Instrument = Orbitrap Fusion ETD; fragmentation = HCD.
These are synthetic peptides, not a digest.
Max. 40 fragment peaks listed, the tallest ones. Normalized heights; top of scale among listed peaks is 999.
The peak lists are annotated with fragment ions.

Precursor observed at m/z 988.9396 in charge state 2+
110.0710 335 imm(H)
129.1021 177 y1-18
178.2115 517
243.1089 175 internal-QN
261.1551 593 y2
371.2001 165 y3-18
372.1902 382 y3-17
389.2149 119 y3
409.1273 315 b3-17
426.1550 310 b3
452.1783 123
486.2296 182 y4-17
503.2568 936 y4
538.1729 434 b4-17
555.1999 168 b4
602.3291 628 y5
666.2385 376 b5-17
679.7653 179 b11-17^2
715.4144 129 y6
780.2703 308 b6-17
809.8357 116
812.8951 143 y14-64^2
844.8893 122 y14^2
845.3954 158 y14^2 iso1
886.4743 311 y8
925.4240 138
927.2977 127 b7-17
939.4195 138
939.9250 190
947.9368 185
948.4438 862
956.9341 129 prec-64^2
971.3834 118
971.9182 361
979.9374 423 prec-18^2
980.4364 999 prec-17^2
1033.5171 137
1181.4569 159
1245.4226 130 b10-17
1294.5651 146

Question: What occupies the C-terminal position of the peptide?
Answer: K (lysine).

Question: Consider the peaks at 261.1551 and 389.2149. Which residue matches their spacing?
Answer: That is a gap of 128.0598, so it matches glutamine (Q) (residue mass 128.0586).

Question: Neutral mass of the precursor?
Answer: Result 1975.865 Da; calc: (m/z − 1.00728) × 2.

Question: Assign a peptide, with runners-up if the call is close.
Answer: QC(cam)HEQNM(ox)FGNIVNQNK (confidence 99%)

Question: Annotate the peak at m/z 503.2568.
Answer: That's y4 at m/z 503.2568, in other words the last 4 residues (NQNK), charge 1+.

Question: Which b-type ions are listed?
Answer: b3 and b4.